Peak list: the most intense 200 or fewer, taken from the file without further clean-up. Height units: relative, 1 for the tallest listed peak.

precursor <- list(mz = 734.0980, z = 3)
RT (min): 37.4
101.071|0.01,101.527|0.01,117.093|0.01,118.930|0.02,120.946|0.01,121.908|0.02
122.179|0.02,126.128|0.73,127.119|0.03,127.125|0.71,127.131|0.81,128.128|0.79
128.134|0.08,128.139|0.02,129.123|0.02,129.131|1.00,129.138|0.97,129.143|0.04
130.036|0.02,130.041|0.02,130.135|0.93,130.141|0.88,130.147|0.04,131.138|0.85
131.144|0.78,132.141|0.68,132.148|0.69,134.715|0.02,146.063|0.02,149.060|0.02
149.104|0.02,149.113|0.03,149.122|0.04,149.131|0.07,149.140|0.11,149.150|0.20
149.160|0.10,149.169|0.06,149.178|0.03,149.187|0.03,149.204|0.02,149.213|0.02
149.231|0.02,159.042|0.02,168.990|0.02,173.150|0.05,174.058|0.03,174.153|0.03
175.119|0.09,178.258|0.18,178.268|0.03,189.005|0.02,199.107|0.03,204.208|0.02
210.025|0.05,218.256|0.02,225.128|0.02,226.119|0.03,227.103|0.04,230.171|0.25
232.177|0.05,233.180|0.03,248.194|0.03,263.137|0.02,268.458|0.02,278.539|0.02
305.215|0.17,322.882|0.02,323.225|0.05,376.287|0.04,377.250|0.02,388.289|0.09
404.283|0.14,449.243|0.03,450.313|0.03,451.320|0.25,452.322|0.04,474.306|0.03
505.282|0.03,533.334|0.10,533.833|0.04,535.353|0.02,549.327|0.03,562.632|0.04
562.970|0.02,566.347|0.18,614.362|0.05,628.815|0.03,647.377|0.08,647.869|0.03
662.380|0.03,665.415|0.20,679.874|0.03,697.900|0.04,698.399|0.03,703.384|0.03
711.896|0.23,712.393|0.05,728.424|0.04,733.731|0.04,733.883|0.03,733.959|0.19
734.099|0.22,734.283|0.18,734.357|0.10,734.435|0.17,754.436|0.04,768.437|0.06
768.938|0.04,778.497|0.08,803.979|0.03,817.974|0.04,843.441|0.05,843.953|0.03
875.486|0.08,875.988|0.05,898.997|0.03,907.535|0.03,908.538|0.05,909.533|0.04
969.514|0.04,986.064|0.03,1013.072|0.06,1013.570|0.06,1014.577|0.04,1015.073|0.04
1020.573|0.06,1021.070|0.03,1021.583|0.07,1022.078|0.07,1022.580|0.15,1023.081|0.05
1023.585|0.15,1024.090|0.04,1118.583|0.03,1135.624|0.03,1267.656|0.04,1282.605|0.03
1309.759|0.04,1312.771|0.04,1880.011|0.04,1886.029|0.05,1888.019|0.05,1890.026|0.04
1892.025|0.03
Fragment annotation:
- 451.32: y1 +K(+304.21)
- 566.35: y2 +D
- 665.42: y3 +V
- 778.50: y4 +I
- 907.54: y5 +E
- 1021.58: y6 +N
- 1135.62: y7 +N
- 899.00: y10++ +NK(+304.21)D
- 404.28: b1 +(+304.21)-V
- 533.33: b4++ +NK(+304.21)D
- 647.38: b6++ +NN
- 711.90: b7++ +E
- 768.44: b8++ +I
- 817.97: b9++ +V
- 875.49: b10++ +D
- 549.33: y2-NH3
- 703.38: b7-NH3++
- 376.29: a1
- 728.42: precursor-NH3+++
- 734.10: precursor+++
- 662.38: NK(+304.21)D internal
- 305.22: whole tag
- 126.13: reporter ion
- 127.12: reporter ion
- 127.13: reporter ion
- 127.13: reporter ion
- 128.13: reporter ion
- 128.13: reporter ion
- 128.14: reporter ion
- 129.13: reporter ion
- 129.14: reporter ion
- 129.14: reporter ion
- 130.14: reporter ion
- 130.14: reporter ion
- 130.15: reporter ion
- 131.14: reporter ion
- 131.14: reporter ion
- 132.14: reporter ion
- 132.15: reporter ion
- 452.32: y1 isotope
- 533.83: b4++ isotope
- 712.39: b7++ isotope
- 734.44: precursor+++ isotope
- 768.94: b8++ isotope
- 875.99: b10++ isotope
Putative IDs:
1) (+304.21)-VNK(+304.21)DNNEIVDK(+304.21) | 0.99
Precursor error: +1.9 ppm
Backbone bonds with an ion: 8 of 10
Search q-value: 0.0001
Protein: Active breakpoint cluster region-related protein (Abr, Q5SSL4)
Residues: 579-589
Neutral mass: 2199.272 Da
Order taken from the database: N2-D4

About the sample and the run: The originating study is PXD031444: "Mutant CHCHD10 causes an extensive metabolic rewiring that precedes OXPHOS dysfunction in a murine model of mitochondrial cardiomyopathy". Organism(s): Mus musculus. Proteins were subjected to digestion with trypsin. Data were collected with HCD fragmentation on Orbitrap Fusion Lumos.